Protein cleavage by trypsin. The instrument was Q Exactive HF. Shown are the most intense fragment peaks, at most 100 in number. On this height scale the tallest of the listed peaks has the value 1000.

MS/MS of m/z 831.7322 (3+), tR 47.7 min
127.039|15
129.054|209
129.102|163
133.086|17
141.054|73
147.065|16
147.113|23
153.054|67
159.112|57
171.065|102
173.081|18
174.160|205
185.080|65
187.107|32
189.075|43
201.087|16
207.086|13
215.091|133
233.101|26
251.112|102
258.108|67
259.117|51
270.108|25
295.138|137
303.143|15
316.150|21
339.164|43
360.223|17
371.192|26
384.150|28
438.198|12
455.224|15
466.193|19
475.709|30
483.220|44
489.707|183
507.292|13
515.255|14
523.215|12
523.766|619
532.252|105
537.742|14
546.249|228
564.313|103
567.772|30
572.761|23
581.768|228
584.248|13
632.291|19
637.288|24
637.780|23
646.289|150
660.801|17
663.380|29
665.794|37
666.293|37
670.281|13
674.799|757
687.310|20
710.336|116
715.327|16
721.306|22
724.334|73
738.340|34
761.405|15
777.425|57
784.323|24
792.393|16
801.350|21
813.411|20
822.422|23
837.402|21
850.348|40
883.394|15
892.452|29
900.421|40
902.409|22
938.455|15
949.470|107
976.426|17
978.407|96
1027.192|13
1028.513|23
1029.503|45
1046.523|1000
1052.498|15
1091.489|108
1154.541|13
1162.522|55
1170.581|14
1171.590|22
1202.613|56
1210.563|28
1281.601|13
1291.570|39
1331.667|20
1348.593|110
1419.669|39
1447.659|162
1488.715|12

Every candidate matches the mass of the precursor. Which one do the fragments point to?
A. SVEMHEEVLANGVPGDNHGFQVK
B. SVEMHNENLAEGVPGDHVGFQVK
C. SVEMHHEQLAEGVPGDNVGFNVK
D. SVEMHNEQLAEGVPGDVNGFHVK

Candidate C. How many b and y ions match? 4 for A, 4 for B, 30 for C and 4 for D.

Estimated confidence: 0.99
Ions assigned:
m/z 129.102: y1-H2O+
m/z 147.113: y1+
m/z 159.112: a2+
m/z 187.107: b2+
m/z 201.087: AE internal
m/z 258.108: EQ internal
m/z 270.108: PGD internal
m/z 316.150: b3+
m/z 360.223: y3+
m/z 371.192: EQL internal
m/z 384.150: PGDN internal
m/z 483.220: PGDNV internal
m/z 489.707: b8++
m/z 507.292: y4+
m/z 515.255: y10-NH3++
m/z 523.766: y10++
m/z 537.742: b9-NH3++
m/z 546.249: b9++
m/z 564.313: y5+
m/z 572.761: b10-H2O++
m/z 581.768: b10++
m/z 584.248: b5+
m/z 637.288: b11-H2O++
m/z 637.780: b11-NH3++
m/z 646.289: b11++
m/z 663.380: y6+
m/z 665.794: b12-H2O++
m/z 666.293: b12-H2O++ isotope
m/z 674.799: b12++
m/z 715.327: b13-H2O++
m/z 721.306: b6+
m/z 724.334: b13++
m/z 777.425: y7+
m/z 813.411: y16-H2O++
m/z 822.422: y16++
m/z 850.348: b7+
m/z 892.452: y8+
m/z 949.470: y9+
m/z 978.407: b8+
m/z 1028.513: y10-H2O+
m/z 1029.503: y10-NH3+
m/z 1046.523: y10+
m/z 1091.489: b9+
m/z 1162.522: b10+
m/z 1202.613: y12+
m/z 1291.570: b11+
m/z 1331.667: y13+
m/z 1348.593: b12+
m/z 1419.669: a13+
m/z 1447.659: b13+